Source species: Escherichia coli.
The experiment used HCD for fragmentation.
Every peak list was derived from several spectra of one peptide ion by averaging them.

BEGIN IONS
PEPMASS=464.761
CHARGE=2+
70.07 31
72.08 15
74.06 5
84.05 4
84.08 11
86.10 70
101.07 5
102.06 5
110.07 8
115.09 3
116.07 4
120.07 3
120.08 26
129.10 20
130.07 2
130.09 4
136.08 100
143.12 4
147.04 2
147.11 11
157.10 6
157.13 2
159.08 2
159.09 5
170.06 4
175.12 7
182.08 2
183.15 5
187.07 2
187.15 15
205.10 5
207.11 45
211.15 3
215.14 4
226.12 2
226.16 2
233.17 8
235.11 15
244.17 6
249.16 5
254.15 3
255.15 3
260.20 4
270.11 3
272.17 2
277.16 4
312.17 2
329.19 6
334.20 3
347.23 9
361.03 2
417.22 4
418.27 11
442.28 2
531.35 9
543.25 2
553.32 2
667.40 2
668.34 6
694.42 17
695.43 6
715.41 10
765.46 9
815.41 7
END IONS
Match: YALYASIK - 98%
Calculated mass: 927.5066 Da; Explained intensity: 58%
Identified fragments:
147.11 → y1 +K
260.20 → y2 +I
347.23 → y3 +S
418.27 → y4 +A
694.42 → y6 +LY
765.46 → y7 +A
235.11 → b2 +YA
129.10 → y1-H2O
130.09 → y1-NH3
207.11 → a2
159.08 → internal-AS
249.16 → internal-LY-CO
254.15 → internal-ASI-H2O
272.17 → internal-ASI
277.16 → internal-LY
84.08 → immonium K-NH3
86.10 → immonium L/I
136.08 → immonium Y
695.43 → y6 M+1